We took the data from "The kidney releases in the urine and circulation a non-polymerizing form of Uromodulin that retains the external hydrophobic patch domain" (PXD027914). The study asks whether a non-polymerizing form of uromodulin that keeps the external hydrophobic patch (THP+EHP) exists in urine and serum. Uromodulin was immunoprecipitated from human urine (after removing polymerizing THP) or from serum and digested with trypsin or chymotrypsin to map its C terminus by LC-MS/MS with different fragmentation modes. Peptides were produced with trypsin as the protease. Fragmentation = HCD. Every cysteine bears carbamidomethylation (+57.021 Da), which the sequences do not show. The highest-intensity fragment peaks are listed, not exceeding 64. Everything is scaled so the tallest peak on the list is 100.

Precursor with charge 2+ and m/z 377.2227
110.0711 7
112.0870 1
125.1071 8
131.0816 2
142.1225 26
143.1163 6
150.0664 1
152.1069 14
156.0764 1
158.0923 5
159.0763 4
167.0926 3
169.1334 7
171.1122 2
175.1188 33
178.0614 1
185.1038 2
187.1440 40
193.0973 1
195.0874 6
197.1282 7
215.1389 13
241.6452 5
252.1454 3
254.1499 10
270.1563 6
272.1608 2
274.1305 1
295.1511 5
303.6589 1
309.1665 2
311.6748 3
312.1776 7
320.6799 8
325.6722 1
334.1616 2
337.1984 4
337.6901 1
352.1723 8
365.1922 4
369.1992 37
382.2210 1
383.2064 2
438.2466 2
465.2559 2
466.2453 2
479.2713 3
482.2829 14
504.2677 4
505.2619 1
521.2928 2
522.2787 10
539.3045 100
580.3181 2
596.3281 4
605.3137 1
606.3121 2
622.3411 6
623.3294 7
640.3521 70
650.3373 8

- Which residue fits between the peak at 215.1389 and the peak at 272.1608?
  Spacing 57.0219 -> glycine (G), residue mass 57.0215.

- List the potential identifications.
  LTGLGHR
Posterior probability: 0.99

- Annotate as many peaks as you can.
  539.3045 (y5), 640.3521 (y6), 187.1440 (a2), 369.1992 (y3), 175.1188 (y1), 482.2829 (y4), 215.1389 (b2), 254.1499 (b3-18), 522.2787 (y5-17), 352.1723 (y3-17), 320.6799 (y6^2+), 623.3294 (y6-17), 197.1282 (b2-18), 110.0711 (Imm-H), 312.1776 (y2), 622.3411 (y6-18), 270.1563 (y5^2+), 195.0874 (int(GH)), 143.1163 (int(GL-28)), 295.1511 (y2-17), 158.0923 (y1-17), 241.6452 (y4^2+), 159.0763 (int(TG)), 365.1922 (int(GLGH)), 167.0926 (int(GH-28)), 311.6748 (y6-18^2+), 131.0816 (int(TG-28)), 465.2559 (y4-17), 272.1608 (b3), 171.1122 (int(GL)), 112.0870 (Imm-R-17)

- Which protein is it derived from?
  Beta-defensin 1 (DEFB1, P60022), residues 25 to 31.